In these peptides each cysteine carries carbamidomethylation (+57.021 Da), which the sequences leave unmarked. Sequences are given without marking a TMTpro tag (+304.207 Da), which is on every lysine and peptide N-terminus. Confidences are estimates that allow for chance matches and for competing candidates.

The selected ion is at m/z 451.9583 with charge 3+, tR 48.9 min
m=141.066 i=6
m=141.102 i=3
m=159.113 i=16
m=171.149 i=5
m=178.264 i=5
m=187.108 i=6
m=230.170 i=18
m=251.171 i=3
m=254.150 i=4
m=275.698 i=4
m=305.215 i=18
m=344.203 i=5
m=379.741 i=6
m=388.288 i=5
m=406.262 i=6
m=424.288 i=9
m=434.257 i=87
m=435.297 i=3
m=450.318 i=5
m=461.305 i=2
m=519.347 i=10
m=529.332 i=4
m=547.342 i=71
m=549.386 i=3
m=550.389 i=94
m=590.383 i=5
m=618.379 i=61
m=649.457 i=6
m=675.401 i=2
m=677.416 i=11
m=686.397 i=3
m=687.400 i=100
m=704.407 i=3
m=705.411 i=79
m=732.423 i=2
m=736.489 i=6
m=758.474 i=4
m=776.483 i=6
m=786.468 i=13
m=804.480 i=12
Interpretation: EIASVVK
Confidence in the match: almost certain
Chemical formula: C49[13C]14H110N10[15N]4O17
Backbone bonds with an ion: 5 of 6
Precursor neutral mass: 1352.853 Da
Labelled peaks: 687.400 b4-H2O, 550.389 y2, 434.257 b1, 705.411 b4, 547.342 b2, 618.379 b3, 305.215 intact tag, 159.113 internal-SV-CO, 786.468 b5-H2O, 804.480 b5, 677.416 a4, 519.347 a2, 406.262 a1, 649.457 y3, 776.483 a5, 187.108 internal-SV, 736.489 y4, 590.383 a3, 529.332 b2-H2O, 275.698 y2²⁺

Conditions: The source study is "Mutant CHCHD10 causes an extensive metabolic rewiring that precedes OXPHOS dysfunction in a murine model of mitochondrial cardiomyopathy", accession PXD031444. Species of origin: Mus musculus. Sample details: material: heart. Protease used: trypsin. Acquisition: HCD on Orbitrap Fusion Lumos.